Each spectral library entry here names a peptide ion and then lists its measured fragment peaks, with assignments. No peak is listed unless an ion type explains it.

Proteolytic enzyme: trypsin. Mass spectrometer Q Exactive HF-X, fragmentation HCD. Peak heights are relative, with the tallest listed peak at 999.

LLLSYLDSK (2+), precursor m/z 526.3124
129.104	68	y1-H2O
130.088	27	y1-NH3
136.077	117	Y immonium
147.115	47	y1
173.131	37	internal LS-CO
199.183	999	a2
201.126	70	internal LS
216.136	29	y2-H2O
223.111	35	internal SY-CO
227.178	501	b2
229.121	18	internal LD
234.148	231	y2
251.106	45	internal SY
331.164	20	y3-H2O
340.264	18	b3
346.181	85	internal LSY-H2O
349.176	165	y3
364.190	66	internal LSY
392.187	44	internal YLD
462.262	110	y4
477.280	19	internal LLSY
479.220	48	internal SYLD
625.328	150	y5
694.349	33	y6-H2O
712.360	428	y6
807.434	53	y7-H2O
825.446	740	y7
938.531	120	y8
Estimated probability: 99%

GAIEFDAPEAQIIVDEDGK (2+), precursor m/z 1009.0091
120.082	155	F immonium
129.104	198	y1-H2O
204.137	140	y2
242.153	382	b3
243.136	257	internal IE
319.165	100	y3
343.202	114	a4
371.197	265	b4
374.137	123	internal EFD-H2O
392.149	110	internal EFD
426.207	99	internal PEAQ
448.209	129	y4
539.292	148	internal PEAQI
563.237	350	y5
652.376	93	internal PEAQII
657.341	117	y12^2
662.308	361	y6
704.333	130	b7
775.394	334	y7
888.486	158	y8
1087.574	125	y10
1313.676	999	y12
1384.710	251	y13
1499.738	187	y14
1646.810	92	y15
Estimated probability: 99%